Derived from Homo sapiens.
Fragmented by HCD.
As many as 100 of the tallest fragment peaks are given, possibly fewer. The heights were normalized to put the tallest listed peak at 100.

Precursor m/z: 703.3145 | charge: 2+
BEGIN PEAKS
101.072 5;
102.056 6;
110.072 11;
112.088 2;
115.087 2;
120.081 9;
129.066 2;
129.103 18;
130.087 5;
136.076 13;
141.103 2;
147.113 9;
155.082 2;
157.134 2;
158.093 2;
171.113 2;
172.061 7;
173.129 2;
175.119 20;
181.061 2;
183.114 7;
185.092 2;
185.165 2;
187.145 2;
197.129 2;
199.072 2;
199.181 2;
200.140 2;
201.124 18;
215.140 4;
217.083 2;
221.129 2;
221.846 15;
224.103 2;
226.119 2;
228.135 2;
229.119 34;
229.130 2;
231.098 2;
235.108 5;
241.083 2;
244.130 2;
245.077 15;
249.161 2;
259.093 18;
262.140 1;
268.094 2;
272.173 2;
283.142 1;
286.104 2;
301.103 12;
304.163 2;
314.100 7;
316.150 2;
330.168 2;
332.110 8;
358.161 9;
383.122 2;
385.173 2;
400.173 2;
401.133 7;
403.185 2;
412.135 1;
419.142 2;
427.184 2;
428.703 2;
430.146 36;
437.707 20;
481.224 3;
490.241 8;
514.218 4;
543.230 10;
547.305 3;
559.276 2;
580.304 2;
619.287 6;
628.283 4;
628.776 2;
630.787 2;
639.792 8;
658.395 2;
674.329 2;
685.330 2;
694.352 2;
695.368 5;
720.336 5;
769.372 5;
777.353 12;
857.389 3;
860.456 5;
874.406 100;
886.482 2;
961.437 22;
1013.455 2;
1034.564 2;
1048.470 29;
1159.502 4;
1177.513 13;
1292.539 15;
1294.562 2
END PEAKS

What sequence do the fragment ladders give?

The neutral mass of the precursor (m/z 703.3145, 2+) is 1404.614 Da.

From the C-terminus, the y series, with water plus one proton (19.018) as its origin:
y1 175.119: +156.101 = R
y2 304.163: +129.044 = E
y3 490.241: +186.078 = W
y4 619.287: +129.046 = E
y5 720.336: +101.049 = T
y6 777.353: +57.017 = G
y7 874.406: +97.053 = P
y8 961.437: +87.031 = S
y9 1048.470: +87.033 = S
y10 1177.513: +129.043 = E
y11 1292.539: +115.026 = D
The last y ion falls 113.08 short of MH+, which corresponds to L/I

From a start of one proton (1.007), the b ions read from the N-terminal end:
b2 229.119: +228.112 = a gap that may be D + L/I, or E + V, or M + P (this step gives no order)
b3 358.161: +129.042 = E

The assignment is IDESSPGTEWER, and calculation gives its mass as 1404.616 Da. Telling L from I takes more than these masses.

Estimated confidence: 0.99
Peak annotations: imm. E (102.056), imm. R-NH3 (112.088), internal PG (155.082), y1-NH3 (158.093), y1 (175.119), internal SP (185.092), internal ES-H2O (199.072), a2 (201.124), internal ES (217.083), b2 (229.119), internal TE (231.098), internal DE (245.077), y2 (304.163), internal DES-H2O (314.100), a3 (330.168), internal DES (332.110), b3 (358.161), internal PGTE (385.173), internal DESS (419.142), b4-H2O (427.184), y7-H2O 2+ (428.703), y7 2+ (437.707), y8 2+ (481.224), y3 (490.241), b5-H2O (514.218), y4 (619.287), y5 (720.336), y6 (777.353), y7 (874.406), y8 (961.437), y9 (1048.470), y10-H2O (1159.502), y10 (1177.513), y11 (1292.539)